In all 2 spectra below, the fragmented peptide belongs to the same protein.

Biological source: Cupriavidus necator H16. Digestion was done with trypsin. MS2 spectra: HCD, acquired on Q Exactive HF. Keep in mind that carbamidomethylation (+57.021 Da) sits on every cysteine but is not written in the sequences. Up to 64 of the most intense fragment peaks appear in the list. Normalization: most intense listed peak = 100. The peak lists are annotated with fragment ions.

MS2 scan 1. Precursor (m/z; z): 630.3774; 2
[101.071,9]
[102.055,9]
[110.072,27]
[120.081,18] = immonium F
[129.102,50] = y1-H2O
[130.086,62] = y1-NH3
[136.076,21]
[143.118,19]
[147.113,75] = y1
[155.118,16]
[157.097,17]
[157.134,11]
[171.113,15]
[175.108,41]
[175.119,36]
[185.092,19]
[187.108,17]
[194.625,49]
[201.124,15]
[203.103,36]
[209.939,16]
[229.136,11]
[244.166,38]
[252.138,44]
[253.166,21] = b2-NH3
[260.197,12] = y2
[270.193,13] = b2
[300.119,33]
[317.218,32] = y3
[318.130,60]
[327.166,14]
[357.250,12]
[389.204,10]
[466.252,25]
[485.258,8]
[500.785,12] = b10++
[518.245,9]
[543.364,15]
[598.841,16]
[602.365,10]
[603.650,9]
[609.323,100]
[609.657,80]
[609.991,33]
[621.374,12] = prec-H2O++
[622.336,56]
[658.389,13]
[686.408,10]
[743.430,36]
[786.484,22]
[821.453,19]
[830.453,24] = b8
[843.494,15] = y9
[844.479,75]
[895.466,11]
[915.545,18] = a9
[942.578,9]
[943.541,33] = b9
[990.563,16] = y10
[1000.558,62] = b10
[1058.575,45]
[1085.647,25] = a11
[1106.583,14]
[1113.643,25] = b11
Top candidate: IRFPATSGIGIK
Confidence: firm

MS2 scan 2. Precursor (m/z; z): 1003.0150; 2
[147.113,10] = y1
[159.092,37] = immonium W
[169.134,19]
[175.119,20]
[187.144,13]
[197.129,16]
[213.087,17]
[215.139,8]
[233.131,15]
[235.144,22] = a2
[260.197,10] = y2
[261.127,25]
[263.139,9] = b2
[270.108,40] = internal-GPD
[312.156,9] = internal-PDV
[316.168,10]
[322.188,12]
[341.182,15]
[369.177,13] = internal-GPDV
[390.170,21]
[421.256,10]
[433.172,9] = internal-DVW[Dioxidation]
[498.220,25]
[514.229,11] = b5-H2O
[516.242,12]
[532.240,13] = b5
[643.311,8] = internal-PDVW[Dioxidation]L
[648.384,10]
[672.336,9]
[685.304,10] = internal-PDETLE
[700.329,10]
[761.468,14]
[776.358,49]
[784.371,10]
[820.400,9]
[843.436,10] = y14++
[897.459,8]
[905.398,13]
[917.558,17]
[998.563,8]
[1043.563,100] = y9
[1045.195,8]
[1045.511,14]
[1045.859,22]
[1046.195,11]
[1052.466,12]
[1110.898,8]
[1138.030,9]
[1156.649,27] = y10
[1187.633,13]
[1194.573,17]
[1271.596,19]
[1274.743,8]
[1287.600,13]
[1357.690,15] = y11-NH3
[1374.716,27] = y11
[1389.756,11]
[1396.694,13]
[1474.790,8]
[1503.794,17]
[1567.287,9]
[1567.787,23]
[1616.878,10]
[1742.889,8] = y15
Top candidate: VYGPDVW[Dioxidation]LPDETLEVLK
Confidence: good

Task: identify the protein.
Isocitrate dehydrogenase [NADP] (icd1, Q0K790).

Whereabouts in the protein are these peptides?
VYGPDVWLPDETLEVLK (77-93), IRFPATSGIGIK (188-199).

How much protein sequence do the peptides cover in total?
29 of 416 residues (7%).